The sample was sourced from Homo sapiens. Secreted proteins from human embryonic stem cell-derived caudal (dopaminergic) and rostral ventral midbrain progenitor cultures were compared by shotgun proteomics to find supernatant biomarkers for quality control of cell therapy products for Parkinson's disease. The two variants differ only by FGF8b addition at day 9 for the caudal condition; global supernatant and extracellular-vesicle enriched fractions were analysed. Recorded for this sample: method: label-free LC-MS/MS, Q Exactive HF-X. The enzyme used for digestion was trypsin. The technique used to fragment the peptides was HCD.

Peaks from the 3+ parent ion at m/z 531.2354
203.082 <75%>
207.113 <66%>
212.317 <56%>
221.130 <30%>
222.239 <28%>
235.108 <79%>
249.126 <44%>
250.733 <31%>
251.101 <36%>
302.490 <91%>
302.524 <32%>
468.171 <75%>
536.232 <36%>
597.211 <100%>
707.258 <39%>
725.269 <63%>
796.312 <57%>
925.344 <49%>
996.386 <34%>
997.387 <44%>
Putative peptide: YALTFAEAQEAC[Cysteinyl]R (confidence 85%)
Elemental formula: C67H102N18O23S2; Matched intensity: 60%; Backbone bonds with an ion: 7 of 12; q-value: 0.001; Source protein: Neurocan core protein (NCAN, O14594); Position in protein: 171-183; Neutral mass: 1590.684 Da; Order not fixed by the main ion series: Y1-A2, L3-F5, A11-R13
Matched peaks: 597.211 y4, 235.108 b2, 468.171 y3, 207.113 a2, 725.269 y5, 796.312 y6, 925.344 y7, 249.126 int. TF, 707.258 y5-H2O, 996.386 y8, 221.130 int. TF-CO